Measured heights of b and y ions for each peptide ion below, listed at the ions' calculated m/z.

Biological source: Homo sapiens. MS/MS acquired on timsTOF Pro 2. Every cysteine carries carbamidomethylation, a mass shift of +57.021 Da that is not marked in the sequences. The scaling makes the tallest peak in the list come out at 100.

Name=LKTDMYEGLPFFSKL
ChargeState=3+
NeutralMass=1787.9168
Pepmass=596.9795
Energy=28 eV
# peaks
(260.197, 28.91) [y2]|(347.229, 40.97) [y3]|(369.713, 56.64) [y6++]|(458.261, 69.87) [b4]
(494.297, 13.26) [y4]|(641.366, 45.78) [y5]|(738.419, 100.00) [y6]|(752.365, 40.97) [b6]
(851.503, 60.25) [y7]|(938.429, 39.77) [b8]|(1051.513, 28.91) [b9]
$$$$

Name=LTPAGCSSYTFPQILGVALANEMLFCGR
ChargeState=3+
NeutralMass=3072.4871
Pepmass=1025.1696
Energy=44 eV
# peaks
(392.171, 50.00) [y3]|(539.240, 42.60) [y4]|(652.324, 100.00) [y5]|(1210.571, 42.60) [y10]
$$$$

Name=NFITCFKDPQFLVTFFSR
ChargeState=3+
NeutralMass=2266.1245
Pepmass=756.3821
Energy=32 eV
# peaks
(262.119, 13.16) [b2]|(375.203, 30.27) [b3]|(409.219, 13.16) [y3]|(476.250, 36.84) [b4]
(556.288, 13.16) [y4]|(562.266, 82.91) [b9++]|(621.338, 35.52) [y10++]|(626.295, 100.00) [b10++]
(657.336, 94.73) [y5]|(699.829, 35.52) [b11++]|(756.371, 32.89) [b12++]|(756.404, 86.87) [y6]
(805.905, 73.68) [b13++]|(869.488, 56.59) [y7]|(946.972, 57.91) [y15++]|(1003.498, 73.68) [b16++]
(1003.514, 81.59) [y16++]|(1016.556, 31.57) [y8]|(1026.471, 43.43) [b8]|(1123.524, 17.10) [b9]
(1241.668, 14.48) [y10]|(1251.583, 53.96) [b10]|(1356.695, 55.27) [y11]|(1398.651, 48.68) [b11]
$$$$

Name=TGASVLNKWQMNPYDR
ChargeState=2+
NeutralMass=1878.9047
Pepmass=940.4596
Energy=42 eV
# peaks
(453.209, 51.12) [y3]|(550.262, 73.34) [y4]|(771.436, 24.44) [b8]|(1085.574, 100.00) [b10]
(1109.483, 66.65) [y8]|(1351.621, 79.98) [y10]
$$$$

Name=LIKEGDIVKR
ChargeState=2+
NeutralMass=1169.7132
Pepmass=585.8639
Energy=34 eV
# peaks
(484.313, 73.10) [b4]|(515.366, 55.91) [y4]|(656.361, 60.21) [b6]|(687.415, 10.75) [y6]
(769.445, 60.21) [b7]|(816.457, 100.00) [y7]|(944.552, 27.95) [y8]
$$$$

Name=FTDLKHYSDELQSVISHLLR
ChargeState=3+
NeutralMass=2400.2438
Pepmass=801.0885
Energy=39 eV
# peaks
(364.150, 13.18) [b3]|(538.346, 47.24) [y4]|(583.356, 85.69) [y10++]|(605.329, 47.24) [b5]
(618.780, 75.83) [b10++]|(625.378, 15.38) [y5]|(738.462, 100.00) [y6]|(739.352, 26.37) [b12++]
(748.907, 78.03) [y13++]|(837.531, 65.92) [y7]|(898.968, 49.44) [y15++]|(924.562, 35.16) [y8]
(1052.621, 26.37) [y9]|(1107.510, 37.35) [b9]|(1236.553, 23.07) [b10]|(1349.637, 27.47) [b11]
(1564.728, 24.17) [b13]
$$$$

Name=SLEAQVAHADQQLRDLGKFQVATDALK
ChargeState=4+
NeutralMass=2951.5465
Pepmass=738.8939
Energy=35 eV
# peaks
(330.166, 50.98) [b3]|(331.234, 50.98) [y3]|(401.203, 100.00) [b4]|(446.261, 45.09) [y4]
(529.262, 43.14) [b5]|(547.309, 21.57) [y5]|(560.822, 10.78) [y10++]|(618.346, 66.65) [y6]
(628.330, 40.19) [b6]|(703.388, 10.78) [y13++]|(717.414, 60.79) [y7]|(831.913, 69.63) [b15++]
(836.426, 30.40) [b8]|(837.981, 10.78) [y15++]|(845.473, 49.02) [y8]|(888.455, 51.95) [b16++]
(966.039, 54.88) [y17++]|(981.014, 44.12) [b18++]|(992.541, 44.12) [y9]|(1022.490, 21.57) [b10]
(1054.548, 9.80) [b19++]|(1127.601, 24.51) [y20++]|(1163.119, 27.44) [y21++]|(1168.111, 46.07) [b21++]
(1177.658, 11.77) [y11]
$$$$

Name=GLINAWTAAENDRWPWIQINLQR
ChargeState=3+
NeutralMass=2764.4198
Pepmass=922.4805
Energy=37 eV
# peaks
(398.240, 27.05) [b4]|(469.277, 14.12) [b5]|(584.335, 45.87) [y9++]|(655.356, 29.42) [b6]
(771.447, 28.25) [y6]|(1005.519, 64.70) [y16++]|(1056.043, 11.77) [y17++]|(1070.611, 27.05) [y8]
(1141.564, 100.00) [b11]|(1149.082, 65.87) [y18++]|(1184.601, 25.88) [y19++]|(1241.622, 23.54) [y20++]
$$$$

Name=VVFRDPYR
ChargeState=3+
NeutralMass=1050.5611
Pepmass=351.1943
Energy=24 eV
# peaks
(338.182, 53.56) [y2]|(427.219, 53.56) [y6++]|(435.235, 100.00) [y3]|(476.754, 54.79) [y7++]
(550.262, 47.61) [y4]
$$$$

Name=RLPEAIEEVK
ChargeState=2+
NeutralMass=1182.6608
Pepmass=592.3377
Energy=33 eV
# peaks
(496.288, 55.76) [b4]|(567.325, 18.03) [b5]|(617.350, 100.00) [y5]|(680.409, 19.68) [b6]
(809.452, 77.05) [b7]|(914.483, 39.36) [y8]|(938.494, 67.24) [b8]
$$$$

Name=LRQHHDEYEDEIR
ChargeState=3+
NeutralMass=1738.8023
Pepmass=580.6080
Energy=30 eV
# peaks
(268.159, 43.43) [b4++]|(288.203, 44.43) [y2]|(336.688, 69.68) [b5++]|(394.202, 41.41) [b6++]
(398.251, 65.67) [b3]|(417.246, 34.35) [y3]|(458.723, 100.00) [b7++]|(532.273, 25.24) [y4]
(535.310, 38.38) [b4]|(540.255, 61.62) [b8++]|(603.257, 63.62) [y9++]|(604.776, 25.24) [b9++]
(661.315, 34.35) [y5]|(662.289, 67.68) [b10++]|(672.369, 11.11) [b5]|(787.396, 25.24) [b6]
(824.378, 21.22) [y6]|(953.421, 27.27) [y7]|(1068.448, 10.10) [y8]|(1079.502, 23.23) [b8]
$$$$

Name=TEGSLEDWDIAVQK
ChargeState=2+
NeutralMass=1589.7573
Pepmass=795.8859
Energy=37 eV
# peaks
(231.098, 100.00) [b2]|(275.171, 41.58) [y2]|(288.119, 23.60) [b3]|(374.240, 47.19) [y3]
(375.151, 29.22) [b4]|(445.277, 39.33) [y4]|(488.235, 76.42) [b5]|(617.278, 52.83) [b6]
(673.388, 25.85) [y6]|(859.467, 14.61) [y7]|(974.494, 74.17) [y8]|(1033.411, 11.24) [b9]
(1103.537, 28.10) [y9]|(1216.621, 11.24) [y10]|(1217.532, 32.59) [b11]|(1303.653, 11.24) [y11]
(1360.674, 12.36) [y12]
$$$$

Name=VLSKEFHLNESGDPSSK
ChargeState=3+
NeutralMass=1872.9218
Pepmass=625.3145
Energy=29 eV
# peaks
(234.145, 8.26) [y2]|(321.177, 20.67) [y3]|(418.230, 100.00) [y4]|(421.232, 26.44) [b7++]
(428.287, 38.84) [b4]|(477.774, 46.29) [b8++]|(517.243, 11.57) [y10++]|(533.257, 9.09) [y5]
(534.795, 38.01) [b9++]|(585.773, 19.84) [y11++]|(590.278, 17.36) [y6]|(599.317, 53.71) [b10++]
(642.833, 9.92) [b11++]|(659.307, 37.18) [y12++]|(677.310, 19.01) [y7]|(704.398, 28.93) [b6]
(723.828, 57.86) [y13++]|(728.857, 37.18) [b13++]|(787.876, 26.44) [y14++]|(806.353, 36.35) [y8]
(831.392, 33.06) [y15++]|(841.457, 47.92) [b7]|(887.934, 55.37) [y16++]|(920.396, 19.84) [y9]
(1033.480, 8.26) [y10]|(1170.539, 9.09) [y11]|(1317.607, 17.36) [y12]
$$$$

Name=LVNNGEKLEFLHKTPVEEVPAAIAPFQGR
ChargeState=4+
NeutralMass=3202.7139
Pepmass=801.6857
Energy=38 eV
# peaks
(213.160, 20.59) [b2]|(327.203, 25.49) [b3]|(514.288, 22.55) [y10++]|(604.320, 100.00) [y5]
(627.310, 83.35) [b6]|(675.357, 39.21) [y6]|(788.441, 26.46) [y7]|(859.478, 43.14) [y8]
(860.973, 19.60) [b15++]|(868.489, 27.44) [b8]|(975.028, 24.51) [b17++]|(1027.568, 48.05) [y10]
(1030.568, 32.35) [y19++]|(1039.549, 37.26) [b18++]|(1089.084, 30.40) [b19++]|(1173.129, 9.80) [b21++]
$$$$